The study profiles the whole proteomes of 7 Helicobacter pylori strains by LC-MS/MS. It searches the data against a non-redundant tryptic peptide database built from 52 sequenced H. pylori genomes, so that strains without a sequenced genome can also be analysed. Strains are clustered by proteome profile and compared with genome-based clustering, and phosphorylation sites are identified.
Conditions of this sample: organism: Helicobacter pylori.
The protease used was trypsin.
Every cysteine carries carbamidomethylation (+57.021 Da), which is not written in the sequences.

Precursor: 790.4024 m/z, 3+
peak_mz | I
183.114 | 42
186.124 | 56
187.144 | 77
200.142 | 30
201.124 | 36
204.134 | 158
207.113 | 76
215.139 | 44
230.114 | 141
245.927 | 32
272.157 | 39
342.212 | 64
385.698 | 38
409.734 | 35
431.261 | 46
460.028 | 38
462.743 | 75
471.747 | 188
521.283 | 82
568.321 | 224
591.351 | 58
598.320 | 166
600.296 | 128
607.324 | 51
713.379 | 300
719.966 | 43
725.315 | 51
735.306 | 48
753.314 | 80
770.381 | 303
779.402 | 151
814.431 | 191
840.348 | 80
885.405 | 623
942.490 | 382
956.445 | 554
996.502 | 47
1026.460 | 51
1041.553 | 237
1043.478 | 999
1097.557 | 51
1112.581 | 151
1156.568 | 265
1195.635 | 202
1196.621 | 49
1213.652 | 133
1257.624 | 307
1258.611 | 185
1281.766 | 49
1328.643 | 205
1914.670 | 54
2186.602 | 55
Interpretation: VGGKEEITQVATISAN[+0.9840]SDHNIGK - 99%
Modifications: deamidation on N16
Chemical formula: C99H165N29O38
Calculated mass: 2368.1870 Da
Explained intensity: 85%
Bond coverage: 15 of 22
What each peak is: 204.13 y2, 431.26 y4, 568.32 y5, 770.38 y7, 385.70 y7^2+, 885.41 y8, 956.45 y9, 1043.48 y10, 1156.57 y11, 1257.62 y12, 1328.64 y13, 342.21 b4, 600.30 b6, 713.38 b7, 814.43 b8, 942.49 b9, 471.75 b9^2+, 1041.55 b10, 521.28 b10^2+, 1112.58 b11, 1213.65 b12, 607.32 b12^2+, 1026.46 y10-NH3, 462.74 b9-H2O^2+, 1195.64 b12-H2O, 1196.62 b12-NH3, 598.32 b12-H2O^2+, 186.12 a3, 183.11 int(IS-H2O), 187.14 int(IT-CO), 201.12 int(IS), 215.14 int(IT), 230.11 int(TQ)